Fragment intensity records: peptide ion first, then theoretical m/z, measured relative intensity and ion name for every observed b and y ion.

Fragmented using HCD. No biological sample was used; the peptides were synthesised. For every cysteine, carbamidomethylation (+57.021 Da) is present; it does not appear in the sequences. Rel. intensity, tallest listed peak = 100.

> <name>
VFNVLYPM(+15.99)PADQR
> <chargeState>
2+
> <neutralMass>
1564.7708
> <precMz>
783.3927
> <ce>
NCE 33
mz           Height       Ion
======================================
175.119      17           y1
247.144      29           b2
303.178      65           y2
361.187      100          b3
415.695      7            y7++
418.204      8            y3
460.255      20           b4
573.340      4            b5
586.294      22           y5
733.330      5            y6
736.403      6            b6
830.383      97           y7
993.446      46           y8
1106.530     44           y9
1205.598     6            y10
1319.641     7            y11

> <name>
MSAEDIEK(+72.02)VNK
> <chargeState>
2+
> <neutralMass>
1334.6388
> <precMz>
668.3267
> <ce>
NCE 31
mz           Height       Ion
======================================
147.113      38           y1
219.080      74           b2
261.156      75           y2
290.117      25           b3
360.224      43           y3
401.737      1            y6++
419.159      11           b4
523.772      3            y8++
534.186      19           b5
560.340      58           y4
602.806      1            y10++
647.271      4            b6
689.383      90           y5
776.313      5            b7
802.467      56           y6
917.494      100          y7
976.429      4            b8
1046.536     71           y8
1075.498     1            b9
1117.573     72           y9
1204.606     72           y10

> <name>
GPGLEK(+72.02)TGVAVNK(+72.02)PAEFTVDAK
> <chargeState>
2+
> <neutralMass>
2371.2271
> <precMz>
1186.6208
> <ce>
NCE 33
mz           Height       Ion
======================================
147.113      8            y1
212.103      60           b3
218.150      26           y2
325.187      58           b4
333.177      17           y3
432.245      13           y4
454.230      15           b5
533.293      12           y5
654.346      19           b6
680.361      18           y6
755.393      16           b7
977.494      76           y9
1177.610     21           y10
1195.632     100          b12
1291.653     34           y11
1390.721     13           y12
1461.758     43           y13
1617.848     15           y15
1718.896     13           y16

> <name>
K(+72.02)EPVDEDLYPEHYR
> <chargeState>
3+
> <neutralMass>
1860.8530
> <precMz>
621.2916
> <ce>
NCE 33
mz           Height       Ion
======================================
175.119      8            y1
238.124      3            y3++
321.161      1            b5++
330.166      15           b2
338.182      5            y2
351.172      21           y5++
427.219      2            b3
432.704      5            y6++
475.241      17           y3
526.287      4            b4
604.284      8            y4
611.280      1            y9++
641.314      7            b5
668.794      3            y10++
701.337      100          y5
718.328      1            y11++
766.854      10           y12++
770.357      2            b6
864.400      26           y6
885.384      10           b7
977.484      11           y7
998.468      3            b8
1092.511     9            y8
1221.553     6            y9
1336.580     21           y10
1435.649     4            y11

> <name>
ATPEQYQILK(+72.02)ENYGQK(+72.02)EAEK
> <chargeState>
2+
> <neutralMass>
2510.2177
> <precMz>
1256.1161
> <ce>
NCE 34
mz           Height       Ion
======================================
147.113      32           y1
173.092      12           b2
276.155      17           y2
347.193      50           y3
476.235      49           y4
676.351      77           y5
690.309      13           b6
804.410      22           y6
818.368      11           b7
861.431      92           y7
931.452      16           b8
1024.495     68           y8
1138.537     98           y9
1267.580     88           y10
1467.696     100          y11
1580.780     90           y12
1693.864     19           y13
1821.923     16           y14

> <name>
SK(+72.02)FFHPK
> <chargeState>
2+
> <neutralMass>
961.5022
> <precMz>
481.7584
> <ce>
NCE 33
mz           Height       Ion
======================================
147.113      23           y1
244.166      100          y2
288.155      55           b2
381.224      31           y3
435.224      25           b3
438.242      16           y6++
528.293      22           y4
675.361      96           y5
719.351      15           b5
875.477      6            y6

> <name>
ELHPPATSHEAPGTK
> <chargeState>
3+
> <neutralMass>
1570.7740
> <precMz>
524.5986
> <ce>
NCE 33
mz           Height       Ion
======================================
147.113      14           y1
243.134      4            b2
248.160      7            y2
305.182      3            y3
370.190      9            y7++
380.193      36           b3
402.235      30           y4
413.706      4            y8++
464.230      3            y9++
473.272      14           y5
477.246      1            b4
485.741      1            b9++
499.749      3            y10++
548.275      40           y11++
550.262      3            b10++
585.781      4            b11++
596.801      100          y12++
602.314      10           y6
665.331      2            y13++
739.373      4            y7
746.383      1            b7
826.405      5            y8
833.415      3            b8
927.453      5            y9
998.490      5            y10
1095.543     8            y11